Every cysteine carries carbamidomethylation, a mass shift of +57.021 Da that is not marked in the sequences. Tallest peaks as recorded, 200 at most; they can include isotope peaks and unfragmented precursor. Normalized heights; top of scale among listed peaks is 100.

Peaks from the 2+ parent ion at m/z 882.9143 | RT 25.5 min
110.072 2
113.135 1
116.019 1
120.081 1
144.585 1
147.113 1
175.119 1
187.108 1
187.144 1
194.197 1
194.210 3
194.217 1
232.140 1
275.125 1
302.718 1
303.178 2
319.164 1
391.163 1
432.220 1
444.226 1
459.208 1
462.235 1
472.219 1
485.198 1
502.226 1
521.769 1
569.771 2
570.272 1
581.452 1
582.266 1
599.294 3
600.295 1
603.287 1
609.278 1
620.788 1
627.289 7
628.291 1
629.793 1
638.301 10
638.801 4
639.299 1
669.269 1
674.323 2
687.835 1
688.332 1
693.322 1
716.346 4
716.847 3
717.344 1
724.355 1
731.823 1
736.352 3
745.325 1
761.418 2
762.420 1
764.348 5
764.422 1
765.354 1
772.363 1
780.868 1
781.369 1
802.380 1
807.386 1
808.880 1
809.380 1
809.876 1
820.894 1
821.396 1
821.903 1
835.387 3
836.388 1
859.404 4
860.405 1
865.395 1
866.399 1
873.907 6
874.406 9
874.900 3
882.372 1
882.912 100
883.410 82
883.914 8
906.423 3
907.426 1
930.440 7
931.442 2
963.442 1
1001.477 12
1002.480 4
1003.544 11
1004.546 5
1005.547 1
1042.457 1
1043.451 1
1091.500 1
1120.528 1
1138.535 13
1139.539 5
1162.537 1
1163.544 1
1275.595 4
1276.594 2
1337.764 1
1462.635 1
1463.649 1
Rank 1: FGQ[Deamidated]GVHHAAGQAGNEAGR
Confidence: 0.99
Mods: deamidation on Q3
Formula: C73H109N27O25
Theoretical neutral mass: 1763.8088 Da
Mass error: +3.0 ppm
Matched intensity: 90%
Protein: Suprabasin (SBSN, Q6UWP8)
Species: Homo sapiens
Precursor neutral mass: 1763.814 Da
Residues whose order the peaks leave open: G13-N14
Ions assigned: 882.912 -> precursor^2+, 883.410 -> precursor^2+ M+1, 1138.535 -> y12, 1001.477 -> y11, 638.301 -> y13^2+, 874.406 -> precursor-NH3^2+, 883.914 -> precursor^2+ M+2, 930.440 -> y10, 627.289 -> b6, 873.907 -> precursor-H2O^2+, 764.348 -> b7, 1139.539 -> y12 M+1, 638.801 -> y13^2+ M+1, 859.404 -> y9, 716.346 -> y15^2+, 1002.480 -> y11 M+1, 1275.595 -> y13, 835.387 -> b8, 599.294 -> a6, 874.900 -> precursor-NH3^2+ M+1, 716.847 -> y15^2+ M+1, 906.423 -> b9, 736.352 -> a7, 303.178 -> y3, 931.442 -> y10 M+1, 674.323 -> y7, 1276.594 -> y13 M+1, 569.771 -> y12^2+, 110.072 -> Imm-H, 1091.500 -> b11, 809.380 -> y17^2+, 860.405 -> y9 M+1, 780.868 -> y16^2+, 765.354 -> b7 M+1, 628.291 -> b6 M+1, 175.119 -> y1, 570.272 -> y12^2+ M+1, 802.380 -> y8, 275.125 -> int. HH, 603.287 -> y6, 907.426 -> b9 M+1, 836.388 -> b8 M+1, 391.163 -> b4, 781.369 -> y16^2+ M+1, 1463.649 -> b15 M+1, 963.442 -> b10, 809.876 -> y17^2+ M+1, 600.295 -> a6 M+1, 1462.635 -> b15, 609.278 -> b6-H2O, 687.835 -> y14^2+, 807.386 -> a8, 1162.537 -> b12, 120.081 -> Imm-F, 472.219 -> b5-H2O, 629.793 -> y13-NH3^2+, 731.823 -> b15^2+, 232.140 -> y2, 1163.544 -> b12 M+1, 639.299 -> y13^2+ M+2, 1120.528 -> y12-H2O, 688.332 -> y14^2+ M+1, 432.220 -> y4, 717.344 -> y15^2+ M+2

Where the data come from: The sample was taken from Homo sapiens. Conditions of this sample: material: saliva; clinical group: healthy; fraction: 5. The peptides come from proteins digested with trypsin. Fragmented by HCD.